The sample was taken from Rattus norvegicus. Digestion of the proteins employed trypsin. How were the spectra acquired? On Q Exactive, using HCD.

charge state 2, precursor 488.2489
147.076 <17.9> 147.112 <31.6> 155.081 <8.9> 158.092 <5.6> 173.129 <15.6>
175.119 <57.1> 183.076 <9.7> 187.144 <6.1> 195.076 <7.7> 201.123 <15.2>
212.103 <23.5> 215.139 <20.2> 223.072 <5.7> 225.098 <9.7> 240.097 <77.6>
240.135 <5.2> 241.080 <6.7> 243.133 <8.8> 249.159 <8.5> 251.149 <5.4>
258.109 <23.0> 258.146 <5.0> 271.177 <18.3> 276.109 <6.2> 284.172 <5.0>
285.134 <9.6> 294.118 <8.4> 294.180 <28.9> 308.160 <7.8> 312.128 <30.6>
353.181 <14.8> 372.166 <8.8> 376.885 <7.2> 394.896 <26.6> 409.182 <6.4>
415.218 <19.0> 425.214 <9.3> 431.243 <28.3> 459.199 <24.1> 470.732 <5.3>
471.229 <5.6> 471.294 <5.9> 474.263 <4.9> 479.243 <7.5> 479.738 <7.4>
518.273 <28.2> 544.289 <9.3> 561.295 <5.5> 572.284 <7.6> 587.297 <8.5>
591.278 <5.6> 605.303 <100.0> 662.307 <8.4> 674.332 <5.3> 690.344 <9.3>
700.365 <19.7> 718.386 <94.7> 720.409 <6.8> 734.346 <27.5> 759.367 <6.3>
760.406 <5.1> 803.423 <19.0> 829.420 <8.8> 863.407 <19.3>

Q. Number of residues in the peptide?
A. Length: 8 residues.

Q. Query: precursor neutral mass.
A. 974.483 Da = 2 × (m/z − 1.00728).

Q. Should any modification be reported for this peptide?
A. No reportable modification.

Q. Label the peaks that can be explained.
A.
- y1, 147.112
- int(LS-CO), 173.129
- int(LS), 201.123
- int(SH), 225.098
- b2-H2O, 240.097
- b2-NH3, 241.080
- b2, 258.109
- int(HF), 285.134
- int(SSH-H2O), 294.118
- y2, 294.180
- int(SSH), 312.128
- b3-H2O, 353.181
- int(SHF), 372.166
- y7-NH3++, 415.218
- int(LSSH), 425.214
- y3, 431.243
- int(SSHF), 459.199
- precursor-H2O++, 479.243
- precursor-NH3++, 479.738
- y4, 518.273
- y5-H2O, 587.297
- y5, 605.303
- y6, 718.386
- y7-NH3, 829.420

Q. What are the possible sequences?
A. EQLSSHFK
How sure: near certain, 99%